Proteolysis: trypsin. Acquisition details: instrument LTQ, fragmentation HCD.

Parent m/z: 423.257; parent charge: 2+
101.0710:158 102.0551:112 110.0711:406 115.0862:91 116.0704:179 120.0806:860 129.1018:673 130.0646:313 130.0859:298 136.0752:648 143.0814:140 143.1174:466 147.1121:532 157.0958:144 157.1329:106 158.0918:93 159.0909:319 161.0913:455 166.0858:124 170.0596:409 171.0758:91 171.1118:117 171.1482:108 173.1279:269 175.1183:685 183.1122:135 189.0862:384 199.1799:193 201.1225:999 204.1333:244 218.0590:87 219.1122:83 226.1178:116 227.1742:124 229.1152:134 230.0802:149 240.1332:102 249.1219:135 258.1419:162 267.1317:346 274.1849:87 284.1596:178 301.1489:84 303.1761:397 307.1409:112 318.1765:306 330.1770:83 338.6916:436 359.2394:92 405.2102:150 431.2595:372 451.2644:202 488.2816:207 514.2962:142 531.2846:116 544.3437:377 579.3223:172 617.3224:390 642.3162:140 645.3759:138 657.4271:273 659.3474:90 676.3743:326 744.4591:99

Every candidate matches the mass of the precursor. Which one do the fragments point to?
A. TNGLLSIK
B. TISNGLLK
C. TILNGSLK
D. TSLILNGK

(D)
The counts of b and y ions that match are 2 for A, 3 for B, 2 for C and 8 for D.

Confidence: confident
Explained peaks: y1-H2O = 129.1018; y1-NH3 = 130.0859; y1 = 147.1121; a2 = 161.0913; b2-H2O = 171.0758; b2 = 189.0862; y2 = 204.1333; b3-H2O = 284.1596; y3-NH3 = 301.1489; y3 = 318.1765; y4 = 431.2595; y5 = 544.3437; y6 = 657.4271; y7 = 744.4591